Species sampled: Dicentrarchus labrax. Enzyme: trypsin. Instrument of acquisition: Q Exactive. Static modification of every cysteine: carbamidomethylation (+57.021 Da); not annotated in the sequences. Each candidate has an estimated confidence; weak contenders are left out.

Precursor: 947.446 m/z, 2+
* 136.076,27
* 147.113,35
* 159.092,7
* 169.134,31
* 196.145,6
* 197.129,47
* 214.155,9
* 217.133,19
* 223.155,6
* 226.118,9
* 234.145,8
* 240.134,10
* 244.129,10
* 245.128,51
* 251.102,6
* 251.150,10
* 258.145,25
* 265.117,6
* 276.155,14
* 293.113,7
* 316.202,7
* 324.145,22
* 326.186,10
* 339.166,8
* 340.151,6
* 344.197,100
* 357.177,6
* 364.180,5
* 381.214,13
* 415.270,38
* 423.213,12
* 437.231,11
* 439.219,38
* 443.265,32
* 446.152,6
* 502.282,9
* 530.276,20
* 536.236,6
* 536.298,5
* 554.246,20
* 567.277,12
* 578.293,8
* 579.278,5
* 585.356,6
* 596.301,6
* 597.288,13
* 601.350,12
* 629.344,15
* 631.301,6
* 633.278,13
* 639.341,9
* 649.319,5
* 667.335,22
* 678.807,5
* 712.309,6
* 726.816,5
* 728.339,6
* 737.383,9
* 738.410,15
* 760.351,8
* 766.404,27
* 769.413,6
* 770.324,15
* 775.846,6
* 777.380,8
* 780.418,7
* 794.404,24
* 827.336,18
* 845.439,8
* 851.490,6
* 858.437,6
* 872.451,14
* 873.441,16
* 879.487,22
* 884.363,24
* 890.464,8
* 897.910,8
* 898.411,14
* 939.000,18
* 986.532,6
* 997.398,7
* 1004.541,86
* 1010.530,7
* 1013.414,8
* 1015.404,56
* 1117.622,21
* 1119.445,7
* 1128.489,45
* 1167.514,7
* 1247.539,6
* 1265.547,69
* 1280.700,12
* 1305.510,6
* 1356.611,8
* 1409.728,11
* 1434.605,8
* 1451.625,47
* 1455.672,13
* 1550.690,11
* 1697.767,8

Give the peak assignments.
y1 +K (147.11); y2 +E (276.16); y3 +Y (439.22); y4 +D (554.25); y6 +SE (770.32); y7 +N (884.36); y8 +M (1015.40); y9 +I (1128.49); y10 +H (1265.55); y10++ (633.28); y11 +W (1451.63); y12 +V (1550.69); y12++ (775.85); y13 +F (1697.77); y14++ +P (897.91); b2 +VP (197.13); b3 +F (344.20); b4 +V (443.27); b5 +W (629.34); b6 +H (766.40); b7 +I (879.49); b8 +M (1010.53); b12 (1455.67); b12++ (728.34); y2-H2O (258.15); y4-H2O (536.24); y8-H2O (997.40); y10-H2O (1247.54); y11-NH3 (1434.61); b3-H2O (326.19); a2 (169.13); a3 (316.20); a4 (415.27); a5 (601.35); a6 (738.41); a7 (851.49); int PF-CO (217.13); int HI-CO (223.16); int PF (245.13); int HI (251.15); int YE-CO (265.12); int YE (293.11); int WH (324.15); int VWH (423.21); int WHI (437.23); int NSED (446.15); int PFVW (530.28); int VWHI (536.30); int PFVWH (667.34); int PFVWHI (780.42); Imm-Y (136.08); Imm-W (159.09); y14++ 13C (898.41)

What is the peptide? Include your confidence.
VPFVWHIMNSEDYEK (99%)
Probable co-eluting peptide: QLDKEYLPIGGLGEFSK [z=2] - y2 (234.15); b3 (357.18); y3 (381.21); y5 (567.28); y7 (737.38); b6 (777.38); y8 (794.40); b7 (890.46); y10 (1004.54); y11 (1117.62); y13 (1409.73)